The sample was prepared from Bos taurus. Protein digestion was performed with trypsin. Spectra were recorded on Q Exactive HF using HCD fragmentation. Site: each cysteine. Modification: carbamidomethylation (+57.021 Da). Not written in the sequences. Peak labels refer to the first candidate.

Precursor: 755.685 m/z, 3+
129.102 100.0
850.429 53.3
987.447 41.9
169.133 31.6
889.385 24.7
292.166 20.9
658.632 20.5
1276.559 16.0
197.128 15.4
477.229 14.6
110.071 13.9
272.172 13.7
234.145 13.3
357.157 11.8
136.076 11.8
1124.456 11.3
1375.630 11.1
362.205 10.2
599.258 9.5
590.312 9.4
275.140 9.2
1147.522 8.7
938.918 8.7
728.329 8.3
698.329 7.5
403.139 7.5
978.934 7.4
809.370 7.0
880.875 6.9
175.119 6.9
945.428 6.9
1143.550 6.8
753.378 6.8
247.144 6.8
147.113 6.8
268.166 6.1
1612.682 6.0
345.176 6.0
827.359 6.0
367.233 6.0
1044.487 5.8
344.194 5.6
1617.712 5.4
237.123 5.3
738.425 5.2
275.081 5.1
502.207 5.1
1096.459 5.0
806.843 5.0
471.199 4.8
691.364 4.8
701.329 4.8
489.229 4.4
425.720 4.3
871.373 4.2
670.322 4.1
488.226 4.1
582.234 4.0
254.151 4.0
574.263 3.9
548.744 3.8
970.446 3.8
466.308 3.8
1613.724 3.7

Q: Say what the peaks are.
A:
147.113  y1
234.145  y2
362.205  y3
477.229  y4
590.312  y5
753.378  y6
850.429  y7
425.720  y7^2+
1147.522  y9
574.263  y9^2+
1276.559  y10
1375.630  y11
809.370  y13^2+
889.385  y14^2+
938.918  y15^2+
987.447  y16^2+
658.632  y16^3+
701.329  y17^3+
292.166  b2
129.102  y1-H2O
344.194  y3-H2O
345.176  y3-NH3
880.875  y14-NH3^2+
978.934  y16-NH3^2+
275.140  b2-NH3
169.133  internal PV-CO
197.128  internal PV
275.081  internal CN
357.157  internal PVC
403.139  internal CNQ
471.199  internal PVCN
502.207  internal VCNQ
599.258  internal PVCNQ
698.329  internal PVCNQV
110.071  immonium H
136.076  immonium Y

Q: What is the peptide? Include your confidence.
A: YKPVCNQVECHPYLN(deam)QSK (99%)